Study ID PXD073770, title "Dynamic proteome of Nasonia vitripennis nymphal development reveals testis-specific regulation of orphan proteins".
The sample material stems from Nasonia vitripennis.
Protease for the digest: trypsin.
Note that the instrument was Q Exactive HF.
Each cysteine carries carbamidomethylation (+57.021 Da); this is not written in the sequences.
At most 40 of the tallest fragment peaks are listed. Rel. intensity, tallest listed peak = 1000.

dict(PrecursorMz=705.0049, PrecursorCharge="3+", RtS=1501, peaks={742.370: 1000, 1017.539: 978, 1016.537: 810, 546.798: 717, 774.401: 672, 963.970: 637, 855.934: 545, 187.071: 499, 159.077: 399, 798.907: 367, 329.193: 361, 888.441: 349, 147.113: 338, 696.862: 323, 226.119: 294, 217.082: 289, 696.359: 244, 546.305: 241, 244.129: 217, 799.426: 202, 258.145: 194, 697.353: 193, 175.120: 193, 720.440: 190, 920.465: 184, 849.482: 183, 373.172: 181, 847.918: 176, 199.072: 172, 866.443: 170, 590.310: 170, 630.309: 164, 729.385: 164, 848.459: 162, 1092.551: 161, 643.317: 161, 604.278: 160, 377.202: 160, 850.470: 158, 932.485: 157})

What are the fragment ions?
147.113 [y1]; 159.077 [a2]; 187.071 [b2]; 199.072 [internal ES-H2O]; 217.082 [internal ES]; 258.145 [y2-H2O]; 377.202 [y3]; 590.310 [y6]; 604.278 [b11-H2O++]; 742.370 [y14++]; 774.401 [y8]; 798.907 [y15++]; 855.934 [y16++]; 888.441 [y9]; 963.970 [y18++]; 1016.537 [y10]; 1017.539 [y10 13C]

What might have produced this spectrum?
GESENIGCHIKNPSGGVTEK [99%]